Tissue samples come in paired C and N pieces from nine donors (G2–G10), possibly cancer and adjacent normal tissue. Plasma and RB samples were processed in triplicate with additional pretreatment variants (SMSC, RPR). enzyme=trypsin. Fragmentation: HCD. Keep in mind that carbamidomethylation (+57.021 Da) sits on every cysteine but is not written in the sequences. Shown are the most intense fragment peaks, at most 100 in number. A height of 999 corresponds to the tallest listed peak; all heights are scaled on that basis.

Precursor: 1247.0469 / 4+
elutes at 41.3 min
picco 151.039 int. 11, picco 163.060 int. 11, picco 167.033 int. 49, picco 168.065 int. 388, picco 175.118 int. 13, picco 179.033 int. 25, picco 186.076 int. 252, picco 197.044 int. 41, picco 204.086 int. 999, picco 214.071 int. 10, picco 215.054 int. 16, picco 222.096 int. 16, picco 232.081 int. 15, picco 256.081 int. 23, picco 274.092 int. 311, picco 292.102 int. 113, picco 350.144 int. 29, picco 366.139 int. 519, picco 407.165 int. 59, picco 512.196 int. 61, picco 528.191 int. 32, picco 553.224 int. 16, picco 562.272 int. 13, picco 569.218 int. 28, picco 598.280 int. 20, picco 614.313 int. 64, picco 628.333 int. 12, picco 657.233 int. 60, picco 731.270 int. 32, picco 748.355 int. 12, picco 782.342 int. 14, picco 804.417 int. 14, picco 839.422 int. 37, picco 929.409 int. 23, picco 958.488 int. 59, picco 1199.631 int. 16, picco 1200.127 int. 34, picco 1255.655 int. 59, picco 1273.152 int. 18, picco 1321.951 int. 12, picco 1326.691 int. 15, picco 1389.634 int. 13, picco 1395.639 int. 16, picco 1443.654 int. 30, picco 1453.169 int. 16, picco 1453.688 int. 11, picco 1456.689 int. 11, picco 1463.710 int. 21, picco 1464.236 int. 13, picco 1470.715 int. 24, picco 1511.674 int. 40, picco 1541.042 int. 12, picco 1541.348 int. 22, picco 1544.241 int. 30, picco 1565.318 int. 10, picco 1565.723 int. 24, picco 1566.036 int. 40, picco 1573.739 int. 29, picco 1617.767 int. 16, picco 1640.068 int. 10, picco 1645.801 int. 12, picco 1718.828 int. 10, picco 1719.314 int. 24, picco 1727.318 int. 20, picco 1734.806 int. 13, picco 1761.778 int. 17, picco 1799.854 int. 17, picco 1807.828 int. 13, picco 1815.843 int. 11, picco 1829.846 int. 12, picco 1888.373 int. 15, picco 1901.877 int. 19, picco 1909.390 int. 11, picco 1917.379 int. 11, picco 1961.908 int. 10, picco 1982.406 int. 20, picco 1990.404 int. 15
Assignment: not identified
Precursor neutral mass: 4984.158 Da